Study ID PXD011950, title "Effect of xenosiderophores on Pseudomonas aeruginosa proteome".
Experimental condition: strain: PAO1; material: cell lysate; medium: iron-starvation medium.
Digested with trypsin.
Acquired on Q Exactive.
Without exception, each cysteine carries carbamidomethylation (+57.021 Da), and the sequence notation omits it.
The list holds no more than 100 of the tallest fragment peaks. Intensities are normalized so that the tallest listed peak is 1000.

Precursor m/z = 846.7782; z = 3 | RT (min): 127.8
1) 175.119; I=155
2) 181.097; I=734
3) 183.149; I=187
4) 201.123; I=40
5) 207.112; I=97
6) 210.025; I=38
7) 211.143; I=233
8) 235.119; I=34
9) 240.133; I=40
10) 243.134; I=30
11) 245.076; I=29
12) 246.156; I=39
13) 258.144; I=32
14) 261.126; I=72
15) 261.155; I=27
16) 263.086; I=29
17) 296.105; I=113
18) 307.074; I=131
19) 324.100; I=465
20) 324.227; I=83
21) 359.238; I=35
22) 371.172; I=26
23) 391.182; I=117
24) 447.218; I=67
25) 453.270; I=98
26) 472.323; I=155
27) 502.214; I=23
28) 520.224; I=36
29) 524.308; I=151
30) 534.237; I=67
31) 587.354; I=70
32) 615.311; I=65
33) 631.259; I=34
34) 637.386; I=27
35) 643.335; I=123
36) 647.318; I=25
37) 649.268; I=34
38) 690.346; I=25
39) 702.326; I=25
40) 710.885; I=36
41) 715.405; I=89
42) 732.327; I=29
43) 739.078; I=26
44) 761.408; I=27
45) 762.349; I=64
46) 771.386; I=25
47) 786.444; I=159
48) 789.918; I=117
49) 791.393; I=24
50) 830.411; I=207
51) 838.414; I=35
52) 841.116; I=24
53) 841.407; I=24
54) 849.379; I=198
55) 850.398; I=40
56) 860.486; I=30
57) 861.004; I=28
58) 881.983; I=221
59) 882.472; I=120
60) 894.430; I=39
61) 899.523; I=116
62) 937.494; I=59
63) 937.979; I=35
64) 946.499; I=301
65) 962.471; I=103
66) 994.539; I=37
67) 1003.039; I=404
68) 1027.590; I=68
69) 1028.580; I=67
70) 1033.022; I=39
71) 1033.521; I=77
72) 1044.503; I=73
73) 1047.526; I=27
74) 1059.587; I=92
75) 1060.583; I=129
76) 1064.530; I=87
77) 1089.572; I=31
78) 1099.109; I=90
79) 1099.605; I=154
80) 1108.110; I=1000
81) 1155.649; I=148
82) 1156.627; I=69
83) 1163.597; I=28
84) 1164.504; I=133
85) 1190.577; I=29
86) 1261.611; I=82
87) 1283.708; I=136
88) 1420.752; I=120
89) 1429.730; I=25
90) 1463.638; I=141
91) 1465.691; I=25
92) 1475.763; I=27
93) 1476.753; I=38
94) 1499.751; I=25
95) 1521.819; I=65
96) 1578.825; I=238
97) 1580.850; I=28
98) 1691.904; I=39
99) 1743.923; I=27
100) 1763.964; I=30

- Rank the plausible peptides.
  * YCPLLEAIGTHQQQLAQDILAR | 0.99

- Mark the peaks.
  175.119 y1, 246.156 y2, 359.238 y3, 472.323 y4, 587.354 y5, 715.405 y6, 786.444 y7, 899.523 y8, 1027.590 y9, 1155.649 y10, 1283.708 y11, 1420.752 y12, 710.885 y12++, 1521.819 y13, 761.408 y13++, 1578.825 y14, 789.918 y14++, 1691.904 y15, 881.983 y16++, 946.499 y17++, 1003.039 y18++, 1059.587 y19++, 1108.110 y20++, 739.078 y20+++, 324.100 b2, 534.237 b4, 647.318 b5, 937.494 y17-H2O++, 937.979 y17-NH3++, 994.539 y18-NH3++, 1099.109 y20-H2O++, 1099.605 y20-NH3++, 296.105 a2, 183.149 internal PL-CO, 211.143 internal PL, 243.134 internal LE, 324.227 internal PLL, 371.172 internal CPL, 453.270 internal PLLE, 524.308 internal PLLEA, 637.386 internal PLLEAI